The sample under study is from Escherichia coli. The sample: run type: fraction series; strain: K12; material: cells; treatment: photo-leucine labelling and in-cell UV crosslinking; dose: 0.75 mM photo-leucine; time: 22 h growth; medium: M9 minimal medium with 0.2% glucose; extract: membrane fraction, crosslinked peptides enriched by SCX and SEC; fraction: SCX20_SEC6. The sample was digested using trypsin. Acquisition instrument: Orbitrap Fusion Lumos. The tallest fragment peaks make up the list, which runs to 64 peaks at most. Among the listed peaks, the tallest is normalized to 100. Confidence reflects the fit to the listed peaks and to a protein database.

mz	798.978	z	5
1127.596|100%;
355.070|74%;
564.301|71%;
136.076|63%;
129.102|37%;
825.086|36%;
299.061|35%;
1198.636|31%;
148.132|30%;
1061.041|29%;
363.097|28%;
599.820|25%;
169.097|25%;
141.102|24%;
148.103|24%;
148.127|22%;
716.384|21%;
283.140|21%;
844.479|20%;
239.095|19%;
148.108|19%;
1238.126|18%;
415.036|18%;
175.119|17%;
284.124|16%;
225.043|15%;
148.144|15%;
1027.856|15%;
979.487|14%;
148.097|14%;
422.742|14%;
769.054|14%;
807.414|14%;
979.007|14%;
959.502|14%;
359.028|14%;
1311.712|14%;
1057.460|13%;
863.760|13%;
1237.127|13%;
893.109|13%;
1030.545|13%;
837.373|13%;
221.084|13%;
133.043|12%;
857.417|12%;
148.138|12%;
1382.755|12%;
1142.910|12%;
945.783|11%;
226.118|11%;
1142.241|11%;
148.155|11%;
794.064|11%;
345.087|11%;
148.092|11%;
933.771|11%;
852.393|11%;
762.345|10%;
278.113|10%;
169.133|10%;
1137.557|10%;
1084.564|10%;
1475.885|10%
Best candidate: TSQNSVYGYGVC(+57.02)SDPANAYSKQC(+57.02)AALAPADKGHYLAR - 0.90
Formula: C171H260N50O57S2; Monoisotopic mass: 3989.8425 Da; Explained intensity: 54%; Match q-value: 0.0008; Protein: Ferrichrome outer membrane transporter/phage receptor (fhuA, P06971); Residues: 340-376; Taxon: Escherichia coli; Measured neutral mass: 3989.854 Da; Stretches of unproven order: T1-G8, Y9-G10, C12-D14, P15-A16, N17-Y19, S20-Q22, C23-A24, G32-A36
Fragment assignments: 1127.596 [y10], 564.301 [y10^2], 136.076 [Imm-Y], 825.086 [y23^3], 1198.636 [y11], 363.097 [C(+57.02)SD internal], 599.820 [y11^2], 169.097 [PA internal], 141.102 [PA-CO internal], 716.384 [y6], 283.140 [PAN internal], 844.479 [y7], 175.119 [y1], 284.124 [DPA internal], 422.742 [y7^2], 769.054 [y21^3], 807.414 [y15^2], 979.007 [y18^2], 959.502 [y8], 1311.712 [y12], 1057.460 [b10], 1237.127 [y23^2], 1030.545 [y9], 837.373 [b8], 133.043 [Imm-C(cam)], 1382.755 [y13], 945.783 [y26^3], 345.087 [C(+57.02)SD-H2O internal], 762.345 [b7-H2O], 278.113 [GYG internal]